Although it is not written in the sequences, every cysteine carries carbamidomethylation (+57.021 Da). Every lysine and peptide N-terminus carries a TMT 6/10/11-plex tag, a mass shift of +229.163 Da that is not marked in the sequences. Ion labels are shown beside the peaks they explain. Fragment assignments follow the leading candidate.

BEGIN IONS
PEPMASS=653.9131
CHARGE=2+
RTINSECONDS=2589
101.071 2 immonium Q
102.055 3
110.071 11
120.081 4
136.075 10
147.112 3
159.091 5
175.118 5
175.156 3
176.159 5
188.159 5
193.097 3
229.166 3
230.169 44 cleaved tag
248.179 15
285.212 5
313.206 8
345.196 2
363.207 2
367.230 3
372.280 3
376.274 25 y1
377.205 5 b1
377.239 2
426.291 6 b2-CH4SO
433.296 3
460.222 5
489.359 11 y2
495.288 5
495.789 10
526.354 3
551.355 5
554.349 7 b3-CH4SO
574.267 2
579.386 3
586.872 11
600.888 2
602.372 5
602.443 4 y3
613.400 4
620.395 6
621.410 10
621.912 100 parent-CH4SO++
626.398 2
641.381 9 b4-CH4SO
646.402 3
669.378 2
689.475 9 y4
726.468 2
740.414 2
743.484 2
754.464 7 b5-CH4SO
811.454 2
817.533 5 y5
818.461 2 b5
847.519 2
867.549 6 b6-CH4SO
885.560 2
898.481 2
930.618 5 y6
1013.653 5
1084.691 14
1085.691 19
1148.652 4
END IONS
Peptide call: M[+15.9949]LQSIIK
Assignment confidence: 0.75
Alternatives: M[+15.9949]LQSLLK, probability 0.15

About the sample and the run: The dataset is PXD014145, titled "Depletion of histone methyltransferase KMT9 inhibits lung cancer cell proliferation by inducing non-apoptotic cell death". Organism(s): Homo sapiens. Experimental condition: strain: A549; material: cells; time: 3 days after transfection; medium: DMEM with 10% fetal calf serum; mixed conditions: siControl and siKMT9alpha knock-down, 4 replicates each. The digesting enzyme was trypsin. Instrument: Q Exactive; fragmentation: HCD.